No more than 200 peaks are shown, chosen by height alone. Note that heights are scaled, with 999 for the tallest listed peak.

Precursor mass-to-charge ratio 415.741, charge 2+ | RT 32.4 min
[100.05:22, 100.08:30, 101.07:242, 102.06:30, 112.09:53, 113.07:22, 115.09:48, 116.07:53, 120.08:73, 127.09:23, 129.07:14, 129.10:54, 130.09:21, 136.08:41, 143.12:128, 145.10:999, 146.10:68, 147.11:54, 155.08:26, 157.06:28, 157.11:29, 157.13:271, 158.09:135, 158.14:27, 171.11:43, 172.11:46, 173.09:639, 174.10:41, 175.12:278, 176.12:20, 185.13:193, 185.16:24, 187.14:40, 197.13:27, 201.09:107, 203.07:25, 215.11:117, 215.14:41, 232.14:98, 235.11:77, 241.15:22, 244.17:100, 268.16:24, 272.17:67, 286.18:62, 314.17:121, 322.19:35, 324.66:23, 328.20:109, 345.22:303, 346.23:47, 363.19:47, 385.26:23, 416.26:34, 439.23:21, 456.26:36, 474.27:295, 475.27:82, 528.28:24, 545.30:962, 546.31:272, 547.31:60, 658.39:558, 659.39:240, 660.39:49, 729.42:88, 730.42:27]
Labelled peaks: 175.12 y1, 232.14 y2, 345.22 y3, 474.27 y4, 545.30 y5, 658.39 y6, 729.42 y7, 173.09 b2, 286.18 b3, 157.11 y1-H2O, 158.09 y1-NH3, 215.11 y2-NH3, 328.20 y3-NH3, 456.26 y4-H2O, 528.28 y5-NH3, 155.08 b2-H2O, 268.16 b3-H2O, 145.10 a2, 143.12 internal LG-CO, 157.13 internal AI-CO, 171.11 internal LG, 185.13 internal AI, 201.09 internal AE, 314.17 internal IAE, 102.06 Imm-E, 112.09 Imm-R-NH3, 146.10 a2 iso1, 158.14 internal AI-CO iso1, 174.10 b2 iso1, 176.12 y1 iso1, 346.23 y3 iso1, 475.27 y4 iso1, 546.31 y5 iso1, 547.31 y5 iso2, 659.39 y6 iso1, 660.39 y6 iso2, 730.42 y7 iso1
Ranking: {"TAIAELGR": "confident, 99%"}
Bonds covered: 7 of 7 | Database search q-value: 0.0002 | Protein match: Uracil phosphoribosyltransferase (upp, Q31MH4) | Protein's organism: Synechococcus elongatus | Stretches of unproven order: none

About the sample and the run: The sample was obtained from Synechococcus elongatus PCC 7942 = FACHB-805. Recorded for this sample: strain: PCC 7942; material: isolated thylakoid membranes; genotype: wild type; medium: BG11; treatment: growth light (40 µmol photons m-2 s-1); time: 14 days. Protein digestion was performed with trypsin. Acquisition was done on Q Exactive.